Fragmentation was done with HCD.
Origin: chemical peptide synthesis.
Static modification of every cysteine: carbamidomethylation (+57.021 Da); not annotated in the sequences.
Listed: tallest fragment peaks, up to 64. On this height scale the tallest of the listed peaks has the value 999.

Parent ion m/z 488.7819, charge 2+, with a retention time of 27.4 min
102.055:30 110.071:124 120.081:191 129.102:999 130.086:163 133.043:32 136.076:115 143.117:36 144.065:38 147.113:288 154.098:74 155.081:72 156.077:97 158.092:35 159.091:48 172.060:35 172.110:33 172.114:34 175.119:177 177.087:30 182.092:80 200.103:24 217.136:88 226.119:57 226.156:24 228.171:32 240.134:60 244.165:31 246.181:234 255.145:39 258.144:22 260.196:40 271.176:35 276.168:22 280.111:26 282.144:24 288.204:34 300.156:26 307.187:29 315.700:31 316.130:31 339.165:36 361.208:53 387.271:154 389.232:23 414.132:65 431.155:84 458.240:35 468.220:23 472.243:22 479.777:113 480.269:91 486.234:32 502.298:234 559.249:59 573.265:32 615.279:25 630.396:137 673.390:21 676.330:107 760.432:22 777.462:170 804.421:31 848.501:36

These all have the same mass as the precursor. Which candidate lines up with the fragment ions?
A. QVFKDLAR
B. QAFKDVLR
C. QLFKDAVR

QAFKDVLR, listed as B. Matching the b and y ions to the spectrum gives 2 for A, 10 for B and 2 for C.

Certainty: confident
Fragment matches: 502.298: y4, 120.081: imm(F), 175.119: y1, 777.462: y6, 387.271: y3, 630.396: y5, 479.777: p-H2O²⁺, 480.269: p-NH3²⁺, 182.092: b2-H2O, 848.501: y7, 271.176: y2-NH3, 158.092: y1-NH3, 458.240: b4-NH3, 288.204: y2, 172.110: a2, 573.265: b5-NH3, 315.700: y5²⁺, 307.187: y5-NH3²⁺, 200.103: b2, 389.232: y6²⁺, 760.432: y6-NH3